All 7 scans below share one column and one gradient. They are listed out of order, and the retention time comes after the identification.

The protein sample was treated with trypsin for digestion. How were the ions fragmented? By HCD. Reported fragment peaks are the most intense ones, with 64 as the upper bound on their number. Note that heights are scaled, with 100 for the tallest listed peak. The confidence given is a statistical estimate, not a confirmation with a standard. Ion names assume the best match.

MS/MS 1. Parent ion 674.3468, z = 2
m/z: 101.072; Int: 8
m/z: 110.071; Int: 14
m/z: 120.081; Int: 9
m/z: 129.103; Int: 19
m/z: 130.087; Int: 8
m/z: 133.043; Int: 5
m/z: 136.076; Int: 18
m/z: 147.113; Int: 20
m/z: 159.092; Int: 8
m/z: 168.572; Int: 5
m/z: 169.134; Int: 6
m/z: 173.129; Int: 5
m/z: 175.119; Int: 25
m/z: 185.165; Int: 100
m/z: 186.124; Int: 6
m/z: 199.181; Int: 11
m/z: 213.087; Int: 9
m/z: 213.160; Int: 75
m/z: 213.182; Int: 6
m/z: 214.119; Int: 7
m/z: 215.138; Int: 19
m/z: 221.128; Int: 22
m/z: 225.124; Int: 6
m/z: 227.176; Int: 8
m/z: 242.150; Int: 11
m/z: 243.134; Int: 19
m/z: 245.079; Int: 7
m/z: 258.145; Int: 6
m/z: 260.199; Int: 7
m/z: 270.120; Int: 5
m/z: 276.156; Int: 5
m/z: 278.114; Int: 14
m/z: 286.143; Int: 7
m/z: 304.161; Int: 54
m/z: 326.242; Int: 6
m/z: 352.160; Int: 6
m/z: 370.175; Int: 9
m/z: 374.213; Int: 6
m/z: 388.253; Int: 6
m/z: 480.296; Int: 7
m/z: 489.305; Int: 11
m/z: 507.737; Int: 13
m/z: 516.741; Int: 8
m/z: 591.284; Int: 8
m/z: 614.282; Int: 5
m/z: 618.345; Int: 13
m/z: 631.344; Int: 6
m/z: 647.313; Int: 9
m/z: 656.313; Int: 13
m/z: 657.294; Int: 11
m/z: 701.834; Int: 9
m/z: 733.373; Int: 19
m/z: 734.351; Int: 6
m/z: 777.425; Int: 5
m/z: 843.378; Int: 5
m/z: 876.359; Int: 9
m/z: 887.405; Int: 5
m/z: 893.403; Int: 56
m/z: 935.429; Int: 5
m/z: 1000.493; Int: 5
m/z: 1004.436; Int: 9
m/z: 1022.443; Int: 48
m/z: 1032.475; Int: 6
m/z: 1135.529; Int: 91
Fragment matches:
y1: 147.113
y2: 260.199
y3: 388.253
y4: 489.305
y5: 618.345
y6: 733.373
y7: 893.403
y8: 1022.443
y9: 1135.529
b2: 213.160
b3: 326.242
y1-H2O: 129.103
y1-NH3: 130.087
y8-H2O: 1004.436
a2: 185.165
int IL-CO: 199.181
int LE-CO: 215.138
int LE-H2O: 225.124
int IL: 227.176
int QL: 242.150
int LE: 243.134
int DE: 245.079
immonium Q: 101.072
immonium C(cam): 133.043
Possible peptides:
  VILEC[+57.0215]DETQLK 0.99
tR = 68.0 min

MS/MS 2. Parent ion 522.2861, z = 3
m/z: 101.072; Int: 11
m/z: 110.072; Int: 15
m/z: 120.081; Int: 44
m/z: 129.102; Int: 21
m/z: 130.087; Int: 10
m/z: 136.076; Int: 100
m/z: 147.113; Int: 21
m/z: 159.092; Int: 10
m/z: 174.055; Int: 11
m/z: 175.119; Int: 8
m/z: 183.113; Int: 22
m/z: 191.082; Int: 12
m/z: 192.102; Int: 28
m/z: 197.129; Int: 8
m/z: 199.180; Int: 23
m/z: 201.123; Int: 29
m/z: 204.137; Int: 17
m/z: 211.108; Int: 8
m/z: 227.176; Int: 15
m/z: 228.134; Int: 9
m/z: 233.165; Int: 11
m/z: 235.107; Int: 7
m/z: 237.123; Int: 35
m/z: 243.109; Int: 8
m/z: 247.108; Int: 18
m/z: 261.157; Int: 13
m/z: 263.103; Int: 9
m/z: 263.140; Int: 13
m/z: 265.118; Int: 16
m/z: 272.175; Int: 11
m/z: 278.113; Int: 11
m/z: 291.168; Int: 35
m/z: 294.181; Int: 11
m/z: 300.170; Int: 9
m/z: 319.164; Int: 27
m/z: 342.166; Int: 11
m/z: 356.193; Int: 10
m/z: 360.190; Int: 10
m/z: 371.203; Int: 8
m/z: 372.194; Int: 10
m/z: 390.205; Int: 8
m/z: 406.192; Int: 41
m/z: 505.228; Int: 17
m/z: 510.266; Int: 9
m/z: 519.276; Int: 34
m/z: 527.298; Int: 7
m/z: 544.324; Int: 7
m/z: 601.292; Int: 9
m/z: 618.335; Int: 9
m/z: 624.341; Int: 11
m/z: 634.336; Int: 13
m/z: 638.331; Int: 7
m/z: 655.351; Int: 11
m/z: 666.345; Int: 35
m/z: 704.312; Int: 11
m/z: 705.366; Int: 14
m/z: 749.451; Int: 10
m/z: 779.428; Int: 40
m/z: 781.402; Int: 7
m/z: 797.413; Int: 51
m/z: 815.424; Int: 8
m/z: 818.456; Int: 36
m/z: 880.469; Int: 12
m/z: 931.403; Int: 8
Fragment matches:
y1: 147.113
y3: 371.203
y5: 601.292
y7: 797.413
b2: 300.170
b4: 527.298
b5: 655.351
y1-H2O: 129.102
y1-NH3: 130.087
y7-H2O 2+: 390.205
y11-H2O 2+: 624.341
b4-NH3: 510.266
b5-NH3: 638.331
a2: 272.175
immonium Q: 101.072
immonium H: 110.072
immonium W: 159.092
Possible peptides:
  WLLNQIPVTEHSK 0.99
tR = 85.4 min

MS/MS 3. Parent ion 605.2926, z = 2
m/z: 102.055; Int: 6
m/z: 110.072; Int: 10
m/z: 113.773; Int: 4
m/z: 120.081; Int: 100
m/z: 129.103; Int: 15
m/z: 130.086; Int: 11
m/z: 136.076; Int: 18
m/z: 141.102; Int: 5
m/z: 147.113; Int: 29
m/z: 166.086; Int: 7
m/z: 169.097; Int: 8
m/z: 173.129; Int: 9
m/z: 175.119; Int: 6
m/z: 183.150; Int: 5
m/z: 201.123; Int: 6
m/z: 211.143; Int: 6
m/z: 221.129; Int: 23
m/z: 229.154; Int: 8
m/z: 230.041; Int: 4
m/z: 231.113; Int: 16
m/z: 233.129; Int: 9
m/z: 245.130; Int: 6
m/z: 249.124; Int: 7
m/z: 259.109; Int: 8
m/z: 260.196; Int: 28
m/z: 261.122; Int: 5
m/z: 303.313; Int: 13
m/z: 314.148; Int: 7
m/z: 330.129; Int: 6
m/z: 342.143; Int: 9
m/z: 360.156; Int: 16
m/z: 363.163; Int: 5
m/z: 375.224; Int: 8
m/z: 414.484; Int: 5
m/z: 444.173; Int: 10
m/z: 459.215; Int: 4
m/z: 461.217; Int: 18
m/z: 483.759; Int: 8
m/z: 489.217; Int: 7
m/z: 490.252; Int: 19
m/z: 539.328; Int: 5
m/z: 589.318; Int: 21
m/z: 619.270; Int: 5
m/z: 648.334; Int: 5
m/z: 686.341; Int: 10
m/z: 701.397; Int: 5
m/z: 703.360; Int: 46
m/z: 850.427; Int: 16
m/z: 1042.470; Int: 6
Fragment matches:
y1: 147.113
y2: 260.196
y3: 375.224
y4: 490.252
y5: 589.318
y6: 703.360
y7: 850.427
b2: 259.109
b3: 360.156
y1-H2O: 129.103
y1-NH3: 130.086
y6-NH3: 686.341
b3-H2O: 342.143
b4-H2O: 489.217
a2: 231.113
int FT-CO: 221.129
int FT: 249.124
int VDD: 330.129
int TFN: 363.163
int NVDD: 444.173
immonium F: 120.081
Possible peptides:
  [-17.0265]-QFTFNVDDIK 0.99
tR = 124.3 min

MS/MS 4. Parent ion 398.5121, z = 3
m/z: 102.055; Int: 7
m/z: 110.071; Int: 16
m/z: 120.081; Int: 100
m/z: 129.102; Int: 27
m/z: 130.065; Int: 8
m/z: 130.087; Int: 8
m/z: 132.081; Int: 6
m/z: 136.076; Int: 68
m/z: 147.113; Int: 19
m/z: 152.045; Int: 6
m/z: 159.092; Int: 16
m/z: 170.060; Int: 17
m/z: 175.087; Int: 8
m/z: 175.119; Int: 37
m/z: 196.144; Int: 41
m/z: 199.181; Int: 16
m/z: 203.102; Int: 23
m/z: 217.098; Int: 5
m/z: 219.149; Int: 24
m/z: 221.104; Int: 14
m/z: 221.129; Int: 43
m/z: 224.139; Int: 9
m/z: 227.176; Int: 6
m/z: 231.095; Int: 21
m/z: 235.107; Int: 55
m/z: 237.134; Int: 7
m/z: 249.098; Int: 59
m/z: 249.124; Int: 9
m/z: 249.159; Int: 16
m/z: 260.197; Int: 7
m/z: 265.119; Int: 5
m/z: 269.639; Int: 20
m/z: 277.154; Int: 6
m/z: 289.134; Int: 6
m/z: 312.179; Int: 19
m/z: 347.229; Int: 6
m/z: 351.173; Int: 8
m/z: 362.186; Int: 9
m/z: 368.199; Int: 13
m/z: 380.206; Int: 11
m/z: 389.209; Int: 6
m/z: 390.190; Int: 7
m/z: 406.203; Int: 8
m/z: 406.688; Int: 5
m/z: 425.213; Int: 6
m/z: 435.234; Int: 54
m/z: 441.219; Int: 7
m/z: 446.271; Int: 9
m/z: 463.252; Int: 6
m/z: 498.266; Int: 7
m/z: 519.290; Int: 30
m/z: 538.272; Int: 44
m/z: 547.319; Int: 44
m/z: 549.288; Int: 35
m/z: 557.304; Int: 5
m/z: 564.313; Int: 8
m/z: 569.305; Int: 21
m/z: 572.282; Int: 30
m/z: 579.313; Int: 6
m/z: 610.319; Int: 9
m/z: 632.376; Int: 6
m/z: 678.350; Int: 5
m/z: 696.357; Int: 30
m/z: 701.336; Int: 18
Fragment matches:
y1: 175.119
y2: 312.179
y3: 441.219
y4: 538.272
y4 2+: 269.639
y5: 701.336
y5 2+: 351.173
y6-H2O 2+: 406.688
a2: 235.107
immonium E: 102.055
immonium H: 110.071
immonium F: 120.081
immonium Y: 136.076
Possible peptides:
  DFTEYPEHR 0.99
tR = 49.8 min

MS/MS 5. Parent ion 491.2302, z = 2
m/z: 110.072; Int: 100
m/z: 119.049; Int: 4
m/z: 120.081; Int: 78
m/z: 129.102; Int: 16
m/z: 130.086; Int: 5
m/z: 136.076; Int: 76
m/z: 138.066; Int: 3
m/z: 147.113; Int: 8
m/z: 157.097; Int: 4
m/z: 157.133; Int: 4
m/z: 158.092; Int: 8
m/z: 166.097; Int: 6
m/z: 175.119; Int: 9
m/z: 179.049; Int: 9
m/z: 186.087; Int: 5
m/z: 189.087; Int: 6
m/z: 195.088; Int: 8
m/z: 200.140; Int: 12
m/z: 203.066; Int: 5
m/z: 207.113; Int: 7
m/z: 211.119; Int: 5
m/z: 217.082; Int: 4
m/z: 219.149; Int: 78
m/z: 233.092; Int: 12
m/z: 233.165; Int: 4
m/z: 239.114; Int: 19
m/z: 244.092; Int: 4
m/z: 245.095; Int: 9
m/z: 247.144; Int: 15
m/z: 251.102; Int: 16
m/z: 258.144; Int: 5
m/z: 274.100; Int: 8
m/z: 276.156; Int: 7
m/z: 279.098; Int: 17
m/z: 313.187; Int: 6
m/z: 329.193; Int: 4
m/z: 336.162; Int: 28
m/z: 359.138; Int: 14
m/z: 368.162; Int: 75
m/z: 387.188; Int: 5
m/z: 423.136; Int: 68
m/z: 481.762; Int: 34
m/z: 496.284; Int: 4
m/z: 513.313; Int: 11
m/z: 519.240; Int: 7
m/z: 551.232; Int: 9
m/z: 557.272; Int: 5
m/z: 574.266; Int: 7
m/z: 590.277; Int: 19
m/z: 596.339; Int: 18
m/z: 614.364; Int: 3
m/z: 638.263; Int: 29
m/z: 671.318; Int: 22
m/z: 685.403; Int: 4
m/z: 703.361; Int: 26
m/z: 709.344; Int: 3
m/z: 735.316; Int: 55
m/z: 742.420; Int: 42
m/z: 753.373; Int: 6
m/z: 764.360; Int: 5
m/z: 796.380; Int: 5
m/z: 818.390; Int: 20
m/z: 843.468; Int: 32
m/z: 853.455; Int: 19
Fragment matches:
y1: 147.113
y2: 276.156
y4: 519.240
y5: 590.277
y6: 703.361
y7: 818.390
b2: 279.098
y1-H2O: 129.102
y1-NH3: 130.086
y2-H2O: 258.144
y3-H2O: 387.188
a2: 251.102
immonium Y: 136.076
Possible peptides:
  YDLANEEK 0.99
tR = 43.0 min

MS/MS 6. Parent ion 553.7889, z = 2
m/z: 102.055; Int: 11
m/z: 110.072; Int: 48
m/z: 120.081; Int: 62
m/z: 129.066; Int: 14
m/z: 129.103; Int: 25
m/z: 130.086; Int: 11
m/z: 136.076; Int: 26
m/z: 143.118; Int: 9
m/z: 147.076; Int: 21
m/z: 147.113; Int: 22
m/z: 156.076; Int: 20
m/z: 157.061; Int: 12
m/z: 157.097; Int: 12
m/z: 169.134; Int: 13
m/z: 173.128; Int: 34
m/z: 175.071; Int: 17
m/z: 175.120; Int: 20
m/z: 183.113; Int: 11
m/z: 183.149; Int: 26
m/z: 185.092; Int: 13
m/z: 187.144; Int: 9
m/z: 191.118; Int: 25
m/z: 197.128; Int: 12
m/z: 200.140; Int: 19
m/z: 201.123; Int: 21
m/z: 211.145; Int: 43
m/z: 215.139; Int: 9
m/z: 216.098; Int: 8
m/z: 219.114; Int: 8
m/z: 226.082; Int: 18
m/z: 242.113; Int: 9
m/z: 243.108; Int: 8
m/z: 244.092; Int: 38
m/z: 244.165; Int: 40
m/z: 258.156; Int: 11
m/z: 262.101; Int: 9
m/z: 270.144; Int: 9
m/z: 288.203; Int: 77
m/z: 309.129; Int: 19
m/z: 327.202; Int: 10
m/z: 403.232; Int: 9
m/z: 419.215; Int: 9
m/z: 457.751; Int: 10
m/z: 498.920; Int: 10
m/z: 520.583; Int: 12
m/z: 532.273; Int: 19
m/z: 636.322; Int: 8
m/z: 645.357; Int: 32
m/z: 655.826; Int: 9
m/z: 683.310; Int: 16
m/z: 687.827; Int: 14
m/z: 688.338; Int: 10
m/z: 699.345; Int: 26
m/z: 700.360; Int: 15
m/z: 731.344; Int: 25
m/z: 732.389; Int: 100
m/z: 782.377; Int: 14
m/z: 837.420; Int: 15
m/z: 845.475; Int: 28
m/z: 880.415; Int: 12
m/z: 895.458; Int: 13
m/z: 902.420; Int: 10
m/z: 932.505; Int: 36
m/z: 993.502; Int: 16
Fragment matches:
y1: 175.120
y2: 288.203
y3: 403.232
y4: 532.273
y5: 645.357
y6: 732.389
y7: 845.475
y8: 932.505
b2: 175.071
b3: 262.101
y8-H2O 2+: 457.751
b2-H2O: 157.061
b3-H2O: 244.092
a2: 147.076
immonium E: 102.055
Possible peptides:
  SSSLSLEDIR 0.99
tR = 73.6 min

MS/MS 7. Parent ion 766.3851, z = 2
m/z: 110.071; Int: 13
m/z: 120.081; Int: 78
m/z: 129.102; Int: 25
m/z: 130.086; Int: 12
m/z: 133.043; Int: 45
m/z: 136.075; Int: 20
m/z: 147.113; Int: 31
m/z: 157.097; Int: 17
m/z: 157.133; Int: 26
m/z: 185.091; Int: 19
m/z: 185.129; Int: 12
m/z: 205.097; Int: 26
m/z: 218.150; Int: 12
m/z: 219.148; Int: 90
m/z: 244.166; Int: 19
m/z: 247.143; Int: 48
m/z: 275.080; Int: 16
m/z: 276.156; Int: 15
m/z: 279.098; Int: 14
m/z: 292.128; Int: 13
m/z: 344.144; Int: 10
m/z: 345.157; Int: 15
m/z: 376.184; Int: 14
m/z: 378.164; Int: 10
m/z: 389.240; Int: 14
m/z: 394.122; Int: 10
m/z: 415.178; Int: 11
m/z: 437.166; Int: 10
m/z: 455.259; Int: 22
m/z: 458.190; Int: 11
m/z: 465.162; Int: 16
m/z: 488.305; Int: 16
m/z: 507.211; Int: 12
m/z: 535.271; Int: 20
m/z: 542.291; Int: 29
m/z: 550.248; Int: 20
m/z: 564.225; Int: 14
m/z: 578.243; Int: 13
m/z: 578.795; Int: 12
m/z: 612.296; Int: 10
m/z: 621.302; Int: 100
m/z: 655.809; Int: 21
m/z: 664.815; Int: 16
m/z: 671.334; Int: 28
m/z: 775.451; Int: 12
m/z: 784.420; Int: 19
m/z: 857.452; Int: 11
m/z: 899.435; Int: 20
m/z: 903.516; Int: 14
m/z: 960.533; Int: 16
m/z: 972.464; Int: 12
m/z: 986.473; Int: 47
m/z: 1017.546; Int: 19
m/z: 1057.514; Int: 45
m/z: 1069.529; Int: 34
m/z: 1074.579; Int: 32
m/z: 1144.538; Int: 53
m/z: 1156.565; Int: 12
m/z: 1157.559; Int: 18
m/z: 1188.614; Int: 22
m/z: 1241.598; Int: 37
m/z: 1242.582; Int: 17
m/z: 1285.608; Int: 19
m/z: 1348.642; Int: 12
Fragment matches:
y1: 147.113
y2: 218.150
y7: 857.452
y8: 972.464
y9: 1069.529
y9 2+: 535.271
y10: 1156.565
y10 2+: 578.795
y11: 1285.608
b2: 247.143
b3: 376.184
y1-H2O: 129.102
y1-NH3: 130.086
a2: 219.148
immonium H: 110.071
immonium F: 120.081
Possible peptides:
  FVESPDFNHQIAK 0.98
tR = 63.3 min